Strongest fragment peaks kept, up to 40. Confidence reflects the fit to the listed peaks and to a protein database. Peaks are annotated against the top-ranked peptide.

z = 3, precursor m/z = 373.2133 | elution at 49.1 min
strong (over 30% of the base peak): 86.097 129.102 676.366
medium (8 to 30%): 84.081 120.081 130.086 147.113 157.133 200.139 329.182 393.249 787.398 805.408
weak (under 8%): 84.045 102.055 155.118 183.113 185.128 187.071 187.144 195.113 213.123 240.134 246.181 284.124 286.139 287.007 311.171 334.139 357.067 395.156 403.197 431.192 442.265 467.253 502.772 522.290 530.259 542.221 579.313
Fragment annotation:
147.113  y1
246.181  y2
393.249  y3
522.290  y4
579.313  y5
676.366  y6
805.408  y7
467.253  y8²⁺
502.772  y9²⁺
185.128  b2
442.265  b4
129.102  y1-H2O
130.086  y1-NH3
787.398  y7-H2O
213.123  b4-NH3²⁺
157.133  a2
187.071  int GE
200.139  int AK
284.124  int EPG
311.171  int AKE-H2O
329.182  int AKE
334.139  int GEF
431.192  int PGEF
530.259  int PGEFV
84.045  immonium E-H2O
84.081  immonium K-NH3
86.097  immonium L/I
102.055  immonium E
120.081  immonium F
Possible sequences:
  LAKEPGEFVK, very high
Monoisotopic mass: 1116.6179 Da
Share of listed intensity explained: 91%
Bonds covered: 9 of 9
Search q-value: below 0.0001
Observed mass: 1116.618 Da
Residues whose order the peaks leave open: none

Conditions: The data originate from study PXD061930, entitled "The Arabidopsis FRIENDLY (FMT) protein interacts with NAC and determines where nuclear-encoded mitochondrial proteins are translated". Sample organism: Arabidopsis thaliana. The sample: material: seedlings; time: 8 days growth, 6 h biotin labelling; medium: liquid medium; extract: streptavidin-purified biotinylated proteins, on-bead trypsin digest. Protease: trypsin. Spectra were acquired on Q Exactive Plus.